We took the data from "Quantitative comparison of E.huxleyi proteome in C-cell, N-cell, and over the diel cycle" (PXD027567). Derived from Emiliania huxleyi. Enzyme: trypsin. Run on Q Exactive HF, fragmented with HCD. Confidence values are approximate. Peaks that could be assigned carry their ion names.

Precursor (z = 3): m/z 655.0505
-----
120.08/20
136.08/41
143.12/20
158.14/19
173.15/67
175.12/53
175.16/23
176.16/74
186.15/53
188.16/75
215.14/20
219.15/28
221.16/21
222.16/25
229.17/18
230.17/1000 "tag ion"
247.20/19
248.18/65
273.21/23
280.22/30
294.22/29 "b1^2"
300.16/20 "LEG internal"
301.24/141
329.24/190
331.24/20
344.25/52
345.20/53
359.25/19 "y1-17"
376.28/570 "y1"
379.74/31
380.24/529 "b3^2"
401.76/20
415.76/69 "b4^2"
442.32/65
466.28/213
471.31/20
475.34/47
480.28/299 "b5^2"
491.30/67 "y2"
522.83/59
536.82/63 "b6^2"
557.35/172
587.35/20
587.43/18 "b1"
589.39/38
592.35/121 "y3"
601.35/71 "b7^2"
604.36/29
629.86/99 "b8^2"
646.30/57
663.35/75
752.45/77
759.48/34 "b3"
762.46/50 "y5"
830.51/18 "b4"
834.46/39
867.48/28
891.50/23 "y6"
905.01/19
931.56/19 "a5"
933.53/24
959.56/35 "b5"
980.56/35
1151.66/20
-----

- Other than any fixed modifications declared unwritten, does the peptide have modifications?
  Yes, record a TMT 6/10/11-plex tag on the N-terminus, a TMT 6/10/11-plex tag on K1 and a TMT 6/10/11-plex tag on K12.

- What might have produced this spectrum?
  [+229.1629]-K[+229.1629]GDAELEGLTDK[+229.1629] (99%)
Probable co-eluting peptide: [+229.1629]-VIDYNVK[+229.1629], charge 2, m/z 654.90; its peaks: b2 442.32, y2 475.34, b3 557.35, y3 589.39, y4 752.45, b5 834.46, y5 867.48, b6 933.53, y6 980.56